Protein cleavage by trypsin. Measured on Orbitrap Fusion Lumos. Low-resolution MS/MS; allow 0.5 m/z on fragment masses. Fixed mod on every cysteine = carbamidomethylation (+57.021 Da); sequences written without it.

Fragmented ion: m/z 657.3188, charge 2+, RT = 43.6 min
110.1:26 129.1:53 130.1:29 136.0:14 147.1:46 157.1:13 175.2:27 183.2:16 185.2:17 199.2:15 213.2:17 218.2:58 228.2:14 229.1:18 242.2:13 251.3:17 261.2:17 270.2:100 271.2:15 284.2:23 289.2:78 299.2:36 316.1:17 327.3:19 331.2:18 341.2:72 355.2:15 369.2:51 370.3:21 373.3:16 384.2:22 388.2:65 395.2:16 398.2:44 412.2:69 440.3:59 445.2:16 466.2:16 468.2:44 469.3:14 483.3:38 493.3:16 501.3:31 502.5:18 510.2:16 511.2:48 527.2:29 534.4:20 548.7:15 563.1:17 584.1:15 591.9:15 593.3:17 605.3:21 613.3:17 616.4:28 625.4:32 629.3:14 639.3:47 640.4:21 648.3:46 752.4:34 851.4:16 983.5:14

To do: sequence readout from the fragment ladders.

Precursor (2+) at m/z 657.3188: neutral mass 1312.623 Da.

y series | from C-terminus | start H2O + H+ (19.018):
y1 147.1: +128.1 = K/Q
y2 218.2: +71.1 = A
y3 331.2: +113.0 = L/I
y4 468.2: +137.0 = H
y5 605.3: +137.1 = H
y6 752.4: +147.1 = F
y7 851.4: +99.0 = V
From the end of the y ladder to the whole peptide (MH+): 462.2 = unidentified residues

From these steps alone: {462.2}VFHHLA(K/Q). L stands for leucine or isoleucine, which have the same mass.

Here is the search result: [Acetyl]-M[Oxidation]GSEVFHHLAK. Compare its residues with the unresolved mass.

462.2: [Acetyl]-M[Oxidation]GSE, 462.142 by calculation
Its calculated mass is 1312.623 Da, and the precursor gives 1312.623.

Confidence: probable, 85%
Fragment ions:
147.1,y(1)
218.2,y(2)
331.2,y(3)
468.2,y(4)
605.3,y(5)
752.4,y(6)
851.4,y(7)
534.4,y(9)^2
563.1,y(10)^2
983.5,b(8)
129.1,y(1)-H2O
229.1,b(2)-H2O
316.1,b(3)-H2O
445.2,b(4)-H2O
648.3,precursor-H2O^2
110.1,H immonium
469.3,y(4)+i